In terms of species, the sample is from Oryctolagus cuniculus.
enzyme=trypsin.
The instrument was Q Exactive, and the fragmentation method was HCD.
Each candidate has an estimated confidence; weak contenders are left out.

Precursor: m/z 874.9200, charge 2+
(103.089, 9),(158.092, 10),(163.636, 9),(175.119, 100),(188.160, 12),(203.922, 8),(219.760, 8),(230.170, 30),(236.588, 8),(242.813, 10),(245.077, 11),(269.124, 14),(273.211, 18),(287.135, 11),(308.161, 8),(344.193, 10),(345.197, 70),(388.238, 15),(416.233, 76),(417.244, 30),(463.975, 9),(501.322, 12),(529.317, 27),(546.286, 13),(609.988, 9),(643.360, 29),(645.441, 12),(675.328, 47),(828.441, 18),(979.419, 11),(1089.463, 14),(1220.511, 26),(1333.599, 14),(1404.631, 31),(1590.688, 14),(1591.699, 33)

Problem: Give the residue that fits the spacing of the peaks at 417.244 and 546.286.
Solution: Observed difference: 129.042. Matching residue: glutamate (E). Residue mass: 129.043.

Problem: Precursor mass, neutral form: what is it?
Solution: Applying (m/z − 1.00728) × 2 yields 1747.825 Da.

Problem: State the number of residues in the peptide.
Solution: The peptide has 13 residues.

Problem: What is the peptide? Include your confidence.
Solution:
* (+229.16)-DAINQGMDEELER [99%]

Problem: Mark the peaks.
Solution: 175.12 y1+ | 416.23 b2+ | 345.20 b1+ | 675.33 y5+ | 1404.63 y12+ | 417.24 y3+ | 230.17 tag ion | 643.36 b4+ | 529.32 b3+ | 1220.51 y10+ | 828.44 b6+ | 388.24 a2+ | 1333.60 y11+ | 546.29 y4+ | 501.32 a3+ | 245.08 int(DE) | 287.14 y2-NH3+ | 158.09 y1-NH3+

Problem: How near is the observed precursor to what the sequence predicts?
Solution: Calculated m/z: 874.9198; error: +0.3 ppm.

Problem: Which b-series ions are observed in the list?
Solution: b1, b2, b3, b4 and b6.

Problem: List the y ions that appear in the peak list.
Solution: y1, y3, y4, y5, y10, y11 and y12.